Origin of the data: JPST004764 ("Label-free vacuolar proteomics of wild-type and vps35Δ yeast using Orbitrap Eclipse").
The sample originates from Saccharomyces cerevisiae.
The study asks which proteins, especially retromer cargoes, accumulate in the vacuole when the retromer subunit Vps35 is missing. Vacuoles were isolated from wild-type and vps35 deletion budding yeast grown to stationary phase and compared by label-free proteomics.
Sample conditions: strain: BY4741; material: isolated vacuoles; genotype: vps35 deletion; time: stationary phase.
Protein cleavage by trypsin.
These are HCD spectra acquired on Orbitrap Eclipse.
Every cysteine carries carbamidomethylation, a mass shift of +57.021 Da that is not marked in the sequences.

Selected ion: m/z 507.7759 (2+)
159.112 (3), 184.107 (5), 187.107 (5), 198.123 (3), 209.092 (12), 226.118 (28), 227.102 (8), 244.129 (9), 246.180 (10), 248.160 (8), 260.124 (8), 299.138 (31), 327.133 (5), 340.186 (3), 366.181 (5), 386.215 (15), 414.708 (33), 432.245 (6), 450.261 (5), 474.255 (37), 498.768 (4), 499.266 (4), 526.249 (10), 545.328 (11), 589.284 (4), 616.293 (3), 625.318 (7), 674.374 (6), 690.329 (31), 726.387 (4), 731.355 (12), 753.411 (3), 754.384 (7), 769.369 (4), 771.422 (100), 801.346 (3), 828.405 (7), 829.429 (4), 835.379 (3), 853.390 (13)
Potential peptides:
1) DKPELGEVK 99%
Formula: C44H75N11O16 | Calculated monoisotopic mass: 1013.5393 Da | Share of listed intensity explained: 49% | Bonds covered: 6 of 8
Annotated peaks:
159.112 3 unassigned
184.107 5 unassigned
187.107 5 unassigned
198.123 3 unassigned
209.092 12 unassigned
226.118 28 b2-H2O
227.102 8 b2-NH3
244.129 9 b2
246.180 10 y2
248.160 8 unassigned
260.124 8 unassigned
299.138 31 unassigned
327.133 5 unassigned
340.186 3 int PEL
366.181 5 unassigned
386.215 15 y7^2
414.708 33 unassigned
432.245 6 y4
450.261 5 y8^2
474.255 37 unassigned
498.768 4 prec-H2O^2
499.266 4 prec-NH3^2
526.249 10 int PELGE
545.328 11 y5
589.284 4 unassigned
616.293 3 unassigned
625.318 7 int PELGEV
674.374 6 y6
690.329 31 unassigned
726.387 4 unassigned
731.355 12 unassigned
753.411 3 y7-H2O
754.384 7 unassigned
769.369 4 b7
771.422 100 y7
801.346 3 unassigned
828.405 7 unassigned
829.429 4 unassigned
835.379 3 unassigned
853.390 13 unassigned